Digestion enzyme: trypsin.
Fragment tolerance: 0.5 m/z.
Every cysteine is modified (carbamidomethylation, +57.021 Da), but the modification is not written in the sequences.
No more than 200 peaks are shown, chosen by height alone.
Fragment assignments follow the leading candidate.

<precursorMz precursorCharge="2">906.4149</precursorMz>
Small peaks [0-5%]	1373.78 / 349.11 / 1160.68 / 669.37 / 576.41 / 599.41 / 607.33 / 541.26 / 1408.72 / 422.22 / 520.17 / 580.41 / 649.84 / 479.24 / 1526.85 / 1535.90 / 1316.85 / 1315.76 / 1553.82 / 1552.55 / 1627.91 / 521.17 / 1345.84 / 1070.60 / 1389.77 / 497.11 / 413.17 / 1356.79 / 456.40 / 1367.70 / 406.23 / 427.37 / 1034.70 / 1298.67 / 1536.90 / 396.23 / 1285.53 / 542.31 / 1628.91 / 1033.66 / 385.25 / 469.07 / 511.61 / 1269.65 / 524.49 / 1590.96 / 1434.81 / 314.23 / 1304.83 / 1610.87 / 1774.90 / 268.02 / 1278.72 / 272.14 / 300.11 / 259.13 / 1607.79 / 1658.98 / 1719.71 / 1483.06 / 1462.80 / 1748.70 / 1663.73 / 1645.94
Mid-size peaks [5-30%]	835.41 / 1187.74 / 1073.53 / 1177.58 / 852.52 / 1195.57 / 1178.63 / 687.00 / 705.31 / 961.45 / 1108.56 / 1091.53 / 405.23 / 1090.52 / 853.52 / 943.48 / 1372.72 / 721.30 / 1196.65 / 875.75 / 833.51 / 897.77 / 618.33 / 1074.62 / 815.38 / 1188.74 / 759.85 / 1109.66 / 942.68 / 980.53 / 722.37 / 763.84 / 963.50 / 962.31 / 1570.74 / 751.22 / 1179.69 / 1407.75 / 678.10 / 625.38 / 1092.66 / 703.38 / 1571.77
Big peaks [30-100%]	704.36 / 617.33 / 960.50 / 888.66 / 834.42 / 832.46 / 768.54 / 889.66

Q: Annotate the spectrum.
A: 704.36: y(6) | 617.33: y(5) | 960.50: y(8) | 834.42: b(7)-H2O | 832.46: y(7) | 768.54: y(13) 2+ | 1187.74: y(10) | 1073.53: y(9) | 1177.58: b(10)-H2O | 852.52: b(7) | 1195.57: b(10) | 1178.63: b(10)-H2O iso1 | 687.00: y(12) 2+ | 705.31: y(6) iso1 | 961.45: y(8) iso1 | 1108.56: b(9) | 1091.53: b(9)-NH3 | 405.23: y(3) | 1090.52: b(9)-H2O | 943.48: y(8)-NH3 | 1372.72: y(12) | 721.30: b(6)-H2O | 1196.65: b(10) iso1 | 833.51: y(7) iso1 | 897.77: prec-H2O 2+ | 618.33: y(5) iso1 | 1074.62: y(9) iso1 | 815.38: y(7)-NH3 | 1188.74: y(10) iso1 | 1109.66: b(9) iso1 | 980.53: b(8) | 963.50: b(8)-NH3 | 1570.74: b(13) | 1407.75: b(12) | 625.38: b(5) | 1092.66: b(9)-NH3 iso1 | 1571.77: b(13) iso1 | 1373.78: y(12) iso1 | 599.41: y(5)-H2O | 607.33: b(5)-H2O | 1408.72: b(12) iso1 | 422.22: b(3)-H2O | 520.17: y(4) | 479.24: b(4)-H2O | 1535.90: y(13) | 1315.76: y(11) | 1553.82: b(13)-NH3 | 1627.91: b(14) | 406.23: y(3) iso1 | 1536.90: y(13) iso1 | 1628.91: b(14) iso1

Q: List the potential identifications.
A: EFYGQNIQQSPDYGR[Label:13C(6)15N(4)] - high